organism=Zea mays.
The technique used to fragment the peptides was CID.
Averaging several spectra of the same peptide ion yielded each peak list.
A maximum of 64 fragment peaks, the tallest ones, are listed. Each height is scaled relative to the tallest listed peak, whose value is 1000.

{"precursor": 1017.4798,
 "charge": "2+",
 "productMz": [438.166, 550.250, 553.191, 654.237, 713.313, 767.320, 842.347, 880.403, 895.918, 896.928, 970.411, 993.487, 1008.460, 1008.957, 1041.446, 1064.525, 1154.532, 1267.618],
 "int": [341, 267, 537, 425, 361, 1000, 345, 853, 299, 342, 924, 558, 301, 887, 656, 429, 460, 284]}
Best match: NEGHDTIILAGAEYGSGSSR
Conf.: 0.99
Chemical formula: C84H132N26O33 | Theoretical neutral mass: 2032.9450 Da | Intensity explained: 96% | Backbone bonds with an ion: 11 of 19 | Order not fixed by the main ion series: N1-E2, G3-H4, G11-A12, G15-R20
Fragment ions:
| m/z | ion |
|---|---|
| 767.32 | b7 |
| 970.41 | y10 |
| 1008.96 | precursor-NH3++ |
| 880.40 | b8 |
| 1041.45 | y11 |
| 993.49 | b9 |
| 553.19 | b5 |
| 1154.53 | y12 |
| 1064.53 | b10 |
| 654.24 | b6 |
| 713.31 | y7 |
| 842.35 | y8 |
| 438.17 | b4 |
| 1008.46 | precursor-H2O++ |
| 895.92 | y18++ |
| 1267.62 | y13 |
| 550.25 | y6 |